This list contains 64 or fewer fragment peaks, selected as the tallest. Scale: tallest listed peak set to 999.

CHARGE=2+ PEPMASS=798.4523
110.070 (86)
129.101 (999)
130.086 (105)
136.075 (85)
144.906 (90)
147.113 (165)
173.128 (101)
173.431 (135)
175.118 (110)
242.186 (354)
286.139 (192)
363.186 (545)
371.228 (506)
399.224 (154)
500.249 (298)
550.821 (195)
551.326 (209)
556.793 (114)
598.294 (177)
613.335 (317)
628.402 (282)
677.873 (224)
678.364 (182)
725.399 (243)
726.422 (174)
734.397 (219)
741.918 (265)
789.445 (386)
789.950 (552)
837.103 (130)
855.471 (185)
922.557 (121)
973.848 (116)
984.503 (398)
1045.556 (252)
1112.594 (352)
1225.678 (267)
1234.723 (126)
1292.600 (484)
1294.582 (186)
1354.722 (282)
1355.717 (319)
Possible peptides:
* LKEIKEELLHSEK | 99%
Formula: C71H122N18O23
Monoisotopic mass: 1594.8930 Da
Precursor error: -1.9 ppm
Protein: Probable ATP-dependent RNA helicase DDX56 (DDX56, Q9NY93)
Residues: 447-459
Species: Homo sapiens
Precursor neutral mass: 1594.890 Da
Order taken from the database: S11-E12
Assigned peaks: Imm-H (110.070) | y_1-H2O (129.101) | y_1-NH3 (130.086) | y_1 (147.113) | b_2 (242.186) | y_3 (363.186) | b_3 (371.228) | y_4 (500.249) | y_9++ (556.793) | y_5 (613.335) | y_11++ (677.873) | b_12++ (725.399) | y_6 (726.422) | y_12++ (741.918) | p-H2O++ (789.445) | p-NH3++ (789.950) | y_7 (855.471) | y_8 (984.503) | y_9 (1112.594) | y_10 (1225.678) | y_11 (1354.722) | y_11 M+1 (1355.717)

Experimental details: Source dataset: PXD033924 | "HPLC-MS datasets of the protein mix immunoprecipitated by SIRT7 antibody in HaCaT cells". Sample source (organism): Homo sapiens. The sample: strain: HaCaT; material: keratinocyte cell lysate; medium: DMEM with 10% fetal bovine serum. The peptides come from proteins digested with trypsin. Mass spectrometer: Orbitrap Fusion. Fragmentation method: HCD.